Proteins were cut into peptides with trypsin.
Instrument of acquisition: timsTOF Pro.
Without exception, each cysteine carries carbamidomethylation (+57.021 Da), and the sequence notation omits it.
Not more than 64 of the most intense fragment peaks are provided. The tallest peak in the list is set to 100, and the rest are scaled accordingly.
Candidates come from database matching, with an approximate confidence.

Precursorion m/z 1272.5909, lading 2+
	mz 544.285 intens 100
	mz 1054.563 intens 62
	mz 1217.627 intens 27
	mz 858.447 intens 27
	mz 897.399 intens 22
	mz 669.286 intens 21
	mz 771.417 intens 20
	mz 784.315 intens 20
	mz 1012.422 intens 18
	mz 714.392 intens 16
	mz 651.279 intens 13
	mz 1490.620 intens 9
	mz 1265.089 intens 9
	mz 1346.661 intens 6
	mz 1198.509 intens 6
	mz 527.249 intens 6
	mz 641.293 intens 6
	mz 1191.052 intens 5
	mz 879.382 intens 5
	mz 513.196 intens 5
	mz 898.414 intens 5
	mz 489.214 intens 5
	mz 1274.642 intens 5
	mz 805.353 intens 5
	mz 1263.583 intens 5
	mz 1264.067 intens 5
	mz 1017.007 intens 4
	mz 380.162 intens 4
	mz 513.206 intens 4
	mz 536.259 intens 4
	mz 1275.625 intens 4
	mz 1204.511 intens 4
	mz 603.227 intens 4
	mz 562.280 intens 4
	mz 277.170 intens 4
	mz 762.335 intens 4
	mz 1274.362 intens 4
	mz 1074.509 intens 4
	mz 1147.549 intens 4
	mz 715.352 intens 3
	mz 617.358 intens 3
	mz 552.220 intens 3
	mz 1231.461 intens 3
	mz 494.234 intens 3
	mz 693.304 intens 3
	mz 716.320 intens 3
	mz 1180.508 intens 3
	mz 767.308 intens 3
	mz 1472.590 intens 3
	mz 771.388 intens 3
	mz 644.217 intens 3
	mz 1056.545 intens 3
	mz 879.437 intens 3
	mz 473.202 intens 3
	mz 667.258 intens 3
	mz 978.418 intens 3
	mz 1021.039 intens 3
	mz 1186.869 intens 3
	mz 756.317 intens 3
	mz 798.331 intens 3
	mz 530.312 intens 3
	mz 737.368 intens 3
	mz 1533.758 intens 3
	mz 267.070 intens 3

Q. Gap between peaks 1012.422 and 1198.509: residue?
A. The spacing of 186.087 matches tryptophan (W), whose residue mass is 186.079.

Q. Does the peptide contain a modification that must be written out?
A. No reportable modification.

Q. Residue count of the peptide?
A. Length: 23 residues.

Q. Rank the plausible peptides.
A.
1. YSFDGVDIDWEYPVSGGLPGNTR: secure, 99%

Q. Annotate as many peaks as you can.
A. 380.16 [b3-H2O]; 513.20 [b4]; 527.25 [y5-NH3]; 544.29 [y5]; 641.29 [a6]; 651.28 [b6-H2O]; 669.29 [b6]; 714.39 [y7]; 756.32 [a7]; 771.42 [y8]; 784.32 [b7]; 858.45 [y9]; 879.38 [b8-H2O]; 897.40 [b8]; 1012.42 [b9]; 1054.56 [y11]; 1147.55 [y21 2+]; 1180.51 [b10-H2O]; 1191.05 [y22 2+]; 1198.51 [b10]; 1217.63 [y12]; 1263.58 [precursor-H2O 2+]; 1264.07 [precursor-NH3 2+]; 1346.66 [y13]; 1472.59 [b12-H2O]; 1490.62 [b12]

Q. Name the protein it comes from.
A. GH18 domain-containing protein (EDS130_LOCUS20073, A0A815RTQ2, Adineta ricciae), residues 125 to 147; number of other genes with the same peptide: 1.

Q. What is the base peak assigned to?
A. The peak at m/z 544.285 is the ion y5, which here means the last 5 residues (PGNTR), charge 1+.

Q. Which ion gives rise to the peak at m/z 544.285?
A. m/z 544.285 represents y5, namely the last 5 residues (PGNTR), charge 1+.

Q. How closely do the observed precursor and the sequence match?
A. The calculated value is m/z 1272.5875, and the resulting error is +2.7 ppm.